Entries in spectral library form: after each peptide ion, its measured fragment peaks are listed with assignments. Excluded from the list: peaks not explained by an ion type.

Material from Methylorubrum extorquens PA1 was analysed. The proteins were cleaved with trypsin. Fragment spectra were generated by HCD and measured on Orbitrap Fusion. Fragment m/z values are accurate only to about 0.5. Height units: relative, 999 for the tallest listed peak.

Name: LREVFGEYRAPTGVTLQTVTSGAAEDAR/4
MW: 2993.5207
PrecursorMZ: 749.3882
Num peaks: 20
361.22 91 y3
416.39 111 b7++
561.40 363 y5
632.36 119 y6
668.01 751 y20+++
673.83 561 b18+++
689.41 518 y7
690.45 202 y7 isotope
710.55 105 y14++ or b12++
739.20 121 b13++
740.67 489 b20+++
776.49 385 y8
839.19 999 y17++ or b15++
877.53 495 y9
878.42 168 y9 isotope
895.78 669 b16++
959.73 337 b17++
1001.40 580 y20++
1010.53 412 b18++
1060.02 152 b19++
Conf.: 0.99

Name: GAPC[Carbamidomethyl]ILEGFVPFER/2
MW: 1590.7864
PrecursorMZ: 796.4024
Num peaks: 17
129.13 73 b2
175.08 196 y1
386.12 75 b4
499.46 359 b5
500.42 68 b5 isotope
548.37 999 y4
549.39 309 y4 isotope
647.61 67 y5
723.53 89 b7-H2O or y12-H2O++
732.57 571 y12++
787.67 67 precursor-H2O++
851.56 932 y7
852.56 121 y7 isotope
980.67 450 y8
1093.71 321 y9
1206.75 113 y10
1207.81 77 y10 isotope
Conf.: 0.99

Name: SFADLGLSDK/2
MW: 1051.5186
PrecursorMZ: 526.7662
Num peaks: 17
120.13 131 Imm-F
129.20 49 y1-H2O
147.19 41 y1
207.07 999 a2
235.13 264 b2
262.09 25 y2
306.14 61 b3
349.29 82 y3
421.15 48 b4
517.77 84 precursor-H2O++
519.43 154 y5
632.40 158 y6
704.45 17 b7
747.53 87 y7
748.45 20 y7 isotope
818.59 422 y8
819.59 48 y8 isotope
Conf.: 0.99

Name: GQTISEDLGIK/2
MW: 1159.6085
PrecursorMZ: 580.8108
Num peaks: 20
129.07 205 y1-H2O
147.08 166 y1
158.07 44 a2
168.98 325 b2-NH3
186.04 422 b2
260.26 77 y2
269.19 228 b3-H2O
287.16 241 b3
317.38 94 y3
382.24 57 b4-H2O
430.38 195 y4
479.43 277 y9-H2O++
545.46 66 y5
572.10 187 precursor-H2O++
674.57 157 y6
761.54 999 y7
762.59 166 y7 isotope
874.61 304 y8
975.72 213 y9
976.65 42 y9 isotope
Conf.: 0.99

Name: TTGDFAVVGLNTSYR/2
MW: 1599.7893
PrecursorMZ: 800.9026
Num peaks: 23
120.31 94 Imm-F
136.08 202 Imm-Y
175.13 128 y1 or a2
203.10 166 b2
375.16 286 b4
494.35 86 a5
504.23 253 b5-H2O
522.37 75 b5
575.39 179 b6-H2O
593.32 130 b6
640.50 237 y5
641.39 82 y5 isotope
674.35 135 b7-H2O
692.50 93 b7
753.47 262 y6
773.46 129 b8-H2O
810.50 999 y7
811.48 155 y7 isotope
909.69 810 y8
910.71 220 y8 isotope
1008.68 522 y9
1009.79 109 y9 isotope
1079.69 383 y10
Conf.: 0.99